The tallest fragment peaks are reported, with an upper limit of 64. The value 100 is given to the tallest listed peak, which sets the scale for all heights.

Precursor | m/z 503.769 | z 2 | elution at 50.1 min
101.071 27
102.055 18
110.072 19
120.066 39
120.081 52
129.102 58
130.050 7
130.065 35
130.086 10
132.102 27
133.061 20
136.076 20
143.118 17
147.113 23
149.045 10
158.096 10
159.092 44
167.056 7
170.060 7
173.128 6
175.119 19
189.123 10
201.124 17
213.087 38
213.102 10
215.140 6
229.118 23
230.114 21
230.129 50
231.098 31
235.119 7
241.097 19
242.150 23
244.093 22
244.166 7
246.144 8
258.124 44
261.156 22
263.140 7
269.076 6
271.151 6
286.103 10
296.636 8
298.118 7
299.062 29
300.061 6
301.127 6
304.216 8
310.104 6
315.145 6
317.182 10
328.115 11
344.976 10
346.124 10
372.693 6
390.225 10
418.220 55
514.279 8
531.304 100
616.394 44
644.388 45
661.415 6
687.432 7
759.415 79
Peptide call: RNFILDQT - 0.99
Molecular formula: C44H71N13O14
Calculated monoisotopic mass: 1005.5243 Da
Explained intensity: 41%
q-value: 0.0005
Protein: Heterogeneous nuclear ribonucleoprotein U (HNRNPU, Q00839)
Position in protein: 575-582
Species: Homo sapiens
Observed mass: 1005.523 Da
Termini: one end was not made by the enzyme
Stretches of unproven order: R1-N2
Explained peaks:
531.304  b4
759.415  b6
418.220  b3
120.081  F immonium
644.388  b5
616.394  a5
120.066  y1
231.098  y2-NH3
101.071  Q immonium
230.114  y2-H2O
102.055  y1-H2O
390.225  a3
346.124  y3-NH3
514.279  b4-NH3
271.151  b2

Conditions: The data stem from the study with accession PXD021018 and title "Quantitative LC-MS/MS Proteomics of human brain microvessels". Sample species: Homo sapiens. Experimental condition: material: brain microvessels; extract: tryptic peptides (FASP). Proteins were cut into peptides with trypsin. The instrument was Q Exactive HF, and the fragmentation method was HCD.